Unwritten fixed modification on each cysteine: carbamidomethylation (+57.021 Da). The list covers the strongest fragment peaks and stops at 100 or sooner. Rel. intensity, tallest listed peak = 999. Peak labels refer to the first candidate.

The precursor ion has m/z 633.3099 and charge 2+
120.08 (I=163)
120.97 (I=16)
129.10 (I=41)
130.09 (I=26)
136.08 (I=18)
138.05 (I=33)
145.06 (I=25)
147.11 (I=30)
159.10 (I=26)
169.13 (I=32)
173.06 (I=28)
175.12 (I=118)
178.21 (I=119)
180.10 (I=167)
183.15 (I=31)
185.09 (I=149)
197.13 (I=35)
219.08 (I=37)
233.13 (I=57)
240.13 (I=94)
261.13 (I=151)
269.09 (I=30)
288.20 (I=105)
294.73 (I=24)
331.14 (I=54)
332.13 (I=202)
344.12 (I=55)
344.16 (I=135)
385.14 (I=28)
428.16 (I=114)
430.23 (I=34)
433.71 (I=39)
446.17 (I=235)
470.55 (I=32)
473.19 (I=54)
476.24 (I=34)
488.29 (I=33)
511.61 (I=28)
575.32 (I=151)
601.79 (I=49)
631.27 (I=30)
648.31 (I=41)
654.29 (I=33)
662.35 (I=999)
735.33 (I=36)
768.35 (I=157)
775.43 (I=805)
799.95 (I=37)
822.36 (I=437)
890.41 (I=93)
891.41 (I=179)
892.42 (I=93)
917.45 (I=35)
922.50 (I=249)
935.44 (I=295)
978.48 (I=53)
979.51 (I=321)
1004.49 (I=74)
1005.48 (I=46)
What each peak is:
immonium F 120.08
a2 145.06
b2 173.06
y1 175.12
b3-H2O 269.09
y2 288.20
b4 344.12
y4 488.29
y5 575.32
y6 662.35
y7 775.43
y8 922.50
y9 979.51
Proposed peptide: DGNGFISSAELR
Match confidence: confident, 99%
Modified residues: none | Calculated monoisotopic mass: 1264.6048 Da | Measured neutral mass: 1264.605 Da | Order not shown by the fragments: D1-G2, A9-E10

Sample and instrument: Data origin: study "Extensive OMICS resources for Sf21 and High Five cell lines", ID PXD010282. Species listed for the study: Spodoptera frugiperda and Trichoplusia ni. Conditions of this sample: strain: High Five; material: cells; extract: tryptic peptides, high pH reversed-phase prefractionated; method: MaxQuant Andromeda peak list, HCD FTMS. Enzyme used for proteolysis: trypsin. Fragment peaks have been charge-reduced to 1+ wherever their charge could be determined.